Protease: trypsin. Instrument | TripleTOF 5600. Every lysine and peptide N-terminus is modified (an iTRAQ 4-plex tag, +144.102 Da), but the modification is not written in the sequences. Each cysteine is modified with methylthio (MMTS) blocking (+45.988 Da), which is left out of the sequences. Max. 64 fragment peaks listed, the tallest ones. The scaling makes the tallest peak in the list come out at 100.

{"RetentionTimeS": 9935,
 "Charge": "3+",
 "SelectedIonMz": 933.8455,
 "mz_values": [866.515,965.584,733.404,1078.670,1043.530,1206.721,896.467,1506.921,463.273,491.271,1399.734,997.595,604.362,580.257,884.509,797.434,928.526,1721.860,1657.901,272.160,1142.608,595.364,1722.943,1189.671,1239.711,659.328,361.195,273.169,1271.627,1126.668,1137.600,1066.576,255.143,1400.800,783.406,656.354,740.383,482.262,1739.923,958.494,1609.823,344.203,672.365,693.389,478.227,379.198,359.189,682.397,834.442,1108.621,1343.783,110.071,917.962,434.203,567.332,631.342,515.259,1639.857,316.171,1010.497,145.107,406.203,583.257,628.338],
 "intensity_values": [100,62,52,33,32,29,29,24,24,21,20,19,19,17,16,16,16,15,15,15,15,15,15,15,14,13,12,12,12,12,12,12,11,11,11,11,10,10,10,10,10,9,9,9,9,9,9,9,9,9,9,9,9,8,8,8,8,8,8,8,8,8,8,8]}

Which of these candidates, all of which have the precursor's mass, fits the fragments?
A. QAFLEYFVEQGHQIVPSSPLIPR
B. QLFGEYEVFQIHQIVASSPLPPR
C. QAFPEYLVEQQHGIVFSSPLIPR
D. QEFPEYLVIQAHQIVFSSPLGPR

A (QAFLEYFVEQGHQIVPSSPLIPR). Matched b and y ion counts: 18 for A, 1 for B, 3 for C and 1 for D.

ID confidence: secure
Peak assignments: y8 (866.515); y9 (965.584); b5 (733.404); y10 (1078.670); b7 (1043.530); y11 (1206.721); b6 (896.467); a3 (463.273); b3 (491.271); b4 (604.362); b13 (1721.860); y15 (1657.901); b8 (1142.608); y11-NH3 (1189.671); b1 (273.169); b9 (1271.627); y2-NH3 (255.143); y13 (1400.800); int(PSSPL) (482.262); y16-NH3 (1739.923); b15-H2O^2 (958.494); b2 (344.203); y12 (1343.783); H immonium (110.071); b14^2 (917.962)